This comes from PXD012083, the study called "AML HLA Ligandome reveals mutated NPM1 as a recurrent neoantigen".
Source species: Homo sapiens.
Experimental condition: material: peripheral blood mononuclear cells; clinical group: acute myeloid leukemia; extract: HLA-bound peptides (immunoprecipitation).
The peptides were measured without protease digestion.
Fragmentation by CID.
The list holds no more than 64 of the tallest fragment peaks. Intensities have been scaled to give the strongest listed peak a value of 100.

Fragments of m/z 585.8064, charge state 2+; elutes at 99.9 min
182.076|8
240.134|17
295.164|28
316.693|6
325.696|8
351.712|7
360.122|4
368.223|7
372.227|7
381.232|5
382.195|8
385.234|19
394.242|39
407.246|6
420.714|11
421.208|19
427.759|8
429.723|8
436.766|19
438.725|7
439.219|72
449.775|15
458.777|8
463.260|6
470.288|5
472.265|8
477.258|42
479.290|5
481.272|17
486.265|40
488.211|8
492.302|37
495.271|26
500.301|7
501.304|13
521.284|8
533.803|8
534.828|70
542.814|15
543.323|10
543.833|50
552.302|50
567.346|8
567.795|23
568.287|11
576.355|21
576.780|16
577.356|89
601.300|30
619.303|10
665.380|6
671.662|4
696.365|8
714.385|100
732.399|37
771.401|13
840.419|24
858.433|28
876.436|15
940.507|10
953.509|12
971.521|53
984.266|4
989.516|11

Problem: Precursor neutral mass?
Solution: Subtract 1.00728 from the m/z and multiply the result by 2: 1169.598 Da.

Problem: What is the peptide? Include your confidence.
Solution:
1. ETM(+15.99)KILGSLY: high, 99%

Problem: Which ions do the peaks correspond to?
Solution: y(2) (295.164) | b(3)-H2O (360.122) | y(3) (382.195) | y(4)-H2O (421.208) | b(8)-H2O^2+ (429.723) | b(8)^2+ (438.725) | y(4) (439.219) | b(9)-H2O^2+ (486.265) | b(4)-H2O (488.211) | b(9)^2+ (495.271) | y(9)^2+ (521.284) | y(5) (552.302) | b(5)-H2O (601.300) | b(5) (619.303) | y(6) (665.380) | b(6)-H2O (714.385) | b(6) (732.399) | b(7)-H2O (771.401) | b(8)-H2O (858.433) | b(8) (876.436) | y(8) (940.507) | b(9)-H2O (971.521) | b(9) (989.516)

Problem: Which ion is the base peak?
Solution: m/z 714.385: b(6)-H2O, the first 6 residues (ETMKIL), charge 1+ after loss of water.